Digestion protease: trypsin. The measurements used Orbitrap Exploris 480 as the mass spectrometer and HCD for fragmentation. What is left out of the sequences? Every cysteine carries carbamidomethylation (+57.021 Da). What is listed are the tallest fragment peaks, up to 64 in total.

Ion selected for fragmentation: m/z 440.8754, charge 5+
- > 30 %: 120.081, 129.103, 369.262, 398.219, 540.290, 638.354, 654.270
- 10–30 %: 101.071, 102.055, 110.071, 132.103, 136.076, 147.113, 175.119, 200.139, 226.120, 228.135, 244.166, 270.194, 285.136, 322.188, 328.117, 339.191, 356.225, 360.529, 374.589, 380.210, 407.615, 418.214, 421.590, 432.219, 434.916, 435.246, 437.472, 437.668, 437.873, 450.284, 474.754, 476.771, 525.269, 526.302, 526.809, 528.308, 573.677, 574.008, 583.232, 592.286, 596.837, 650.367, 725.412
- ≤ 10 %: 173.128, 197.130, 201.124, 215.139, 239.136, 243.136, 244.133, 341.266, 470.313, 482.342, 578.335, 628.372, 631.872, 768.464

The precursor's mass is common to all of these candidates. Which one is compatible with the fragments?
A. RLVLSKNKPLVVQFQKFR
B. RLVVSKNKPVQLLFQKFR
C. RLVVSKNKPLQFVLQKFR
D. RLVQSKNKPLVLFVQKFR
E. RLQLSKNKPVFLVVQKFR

A, peptide RLVLSKNKPLVVQFQKFR.

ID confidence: firm
Ion assignments: y1 = 175.119, y2 = 322.188, y3 = 450.284, y4 = 578.335, y5 = 725.412, y7^2 = 476.771, y8^2 = 526.302, y14^3 = 573.677, b2 = 270.194, b3 = 369.262, b4 = 482.342, b8^2 = 470.313, a3 = 341.266, parent-17^5 = 437.472, immonium Q = 101.071, immonium F = 120.081, parent-17^5 isotope = 437.668, parent-17^5 2nd isotope = 437.873, y14^3 isotope = 574.008